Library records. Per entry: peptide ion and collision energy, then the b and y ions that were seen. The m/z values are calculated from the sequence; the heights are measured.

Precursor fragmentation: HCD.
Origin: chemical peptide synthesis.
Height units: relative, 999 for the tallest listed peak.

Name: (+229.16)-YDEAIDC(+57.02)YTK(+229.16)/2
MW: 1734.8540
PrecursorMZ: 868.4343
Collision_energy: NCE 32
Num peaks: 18
376.276 509 y1
393.234 320 b1
477.323 390 y2
508.260 989 b2
637.303 579 b3
640.387 190 y3
708.340 619 b4
800.417 939 y4
821.424 360 b5
915.444 579 y5
936.451 999 b6
1028.528 250 y6
1096.482 220 b7
1099.566 270 y7
1228.608 380 y8
1259.545 180 b8
1343.635 320 y9
1360.593 120 b9

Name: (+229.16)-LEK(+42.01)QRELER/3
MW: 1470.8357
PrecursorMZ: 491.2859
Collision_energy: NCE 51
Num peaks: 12
175.119 999 y1
304.162 120 y2
321.705 10 b3++
343.254 350 b1
351.698 10 y5++
417.246 150 y3
463.785 70 b5++
472.297 240 b2
500.780 20 y7++
546.288 100 y4
642.402 60 b3
770.461 30 b4

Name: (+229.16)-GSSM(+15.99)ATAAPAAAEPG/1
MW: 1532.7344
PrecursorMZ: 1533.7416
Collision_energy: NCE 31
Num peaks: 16
173.092 25 y2
287.192 49 b1
374.224 49 b2
461.256 74 b3
608.291 86 b4
612.299 173 y7
679.328 111 b5
683.336 37 y8
780.376 234 b6
851.413 518 b7
922.450 999 b8
1019.503 37 b9
1090.540 111 b10
1161.577 148 b11
1232.614 136 b12
1361.657 284 b13

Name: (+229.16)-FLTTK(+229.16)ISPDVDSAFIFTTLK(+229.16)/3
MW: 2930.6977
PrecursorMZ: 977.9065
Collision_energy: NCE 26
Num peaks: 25
376.276 340 y1
377.239 70 b1
489.360 210 y2
525.342 60 b5++
581.884 230 b6++
590.407 200 y3
625.400 440 b7++
691.455 320 y4
731.440 769 b9++
780.974 180 b10++
838.524 999 y5
841.964 40 y13++
882.003 190 b12++
917.522 430 b13++
951.608 200 y6
991.056 609 b14++
1047.598 699 b15++
1121.132 280 b16++
1169.713 40 y8
1171.656 100 b17++
1222.180 110 b18++
1256.745 130 y9
1278.722 60 b19++
1371.772 60 y10
1470.841 50 y11

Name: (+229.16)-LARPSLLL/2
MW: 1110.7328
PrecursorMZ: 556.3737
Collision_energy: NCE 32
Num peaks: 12
132.102 80 y1
245.186 999 y2
334.226 10 b4++
343.254 120 b1
358.270 200 y3
377.742 90 b5++
434.284 170 b6++
490.826 579 b7++
542.355 70 y5
570.393 90 b3
769.493 70 y7
867.561 20 b6

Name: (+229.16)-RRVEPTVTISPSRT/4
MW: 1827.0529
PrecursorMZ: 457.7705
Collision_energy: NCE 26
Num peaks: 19
230.629 370 y4++
274.145 290 y5++
323.533 30 b6+++
330.687 10 y6++
356.556 60 b7+++
363.199 100 y3
385.745 40 b4++
390.238 400 b8+++
427.933 50 b9+++
456.944 250 b10+++
460.251 999 y4
484.796 90 b6++
534.330 280 b7++
547.283 689 y5
584.854 849 b8++
641.396 380 b9++
660.367 90 y6
684.912 50 b10++
761.415 20 y7

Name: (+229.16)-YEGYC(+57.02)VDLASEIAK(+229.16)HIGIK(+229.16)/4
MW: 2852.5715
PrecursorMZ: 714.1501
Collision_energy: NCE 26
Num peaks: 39
376.276 190 y1
385.266 30 y6+++
393.234 50 b1
398.766 80 y5++
408.945 20 y7+++
446.639 60 y8+++
489.360 80 y2
489.653 20 y9+++
518.664 90 y10+++
522.276 60 b2
542.343 50 y11+++
546.381 849 y3
577.395 180 y6++
579.298 200 b3
580.038 90 y12+++
612.913 400 y7++
618.380 80 y13+++
651.403 20 y14+++
659.465 270 y4
669.455 380 y8++
732.378 150 b15+++
733.977 260 y9++
742.361 609 b4
770.073 140 b16+++
777.493 999 y10++
789.080 40 b17+++
796.524 220 y5
813.011 819 y11++
869.553 250 y12++
902.392 420 b5
927.067 420 y13++
976.601 90 y14++
1001.460 130 b6
1029.535 150 b14++
1098.064 20 b15++
1116.487 839 b7
1229.571 100 b8
1300.608 60 b9
1516.683 40 b11

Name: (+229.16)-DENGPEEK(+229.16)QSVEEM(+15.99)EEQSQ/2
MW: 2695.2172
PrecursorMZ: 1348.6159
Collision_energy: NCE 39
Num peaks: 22
147.076 180 y1
234.108 220 y2
345.197 999 b1
362.167 50 y3
474.240 559 b2
588.283 559 b3
645.304 350 b4
742.357 60 b5
743.383 450 b9++
786.899 490 b10++
836.433 320 b11++
871.399 300 b6
900.954 609 b12++
965.476 619 b13++
1000.442 310 b7
1038.993 40 b14++
1103.515 40 b15++
1168.036 40 b16++
1232.065 30 b17++
1357.700 100 b8
1485.759 70 b9
1572.791 40 b10

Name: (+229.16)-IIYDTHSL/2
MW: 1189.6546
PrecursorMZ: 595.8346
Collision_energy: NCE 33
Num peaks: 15
110.071 929 imm H
132.102 20 y1
219.134 120 y2
343.254 150 b1
356.193 180 y3
456.338 150 b2
457.241 220 y4
486.771 589 b6++
530.287 659 b7++
572.267 10 y5
619.402 80 b3
734.429 999 b4
835.476 999 b5
848.415 20 y7
972.535 40 b6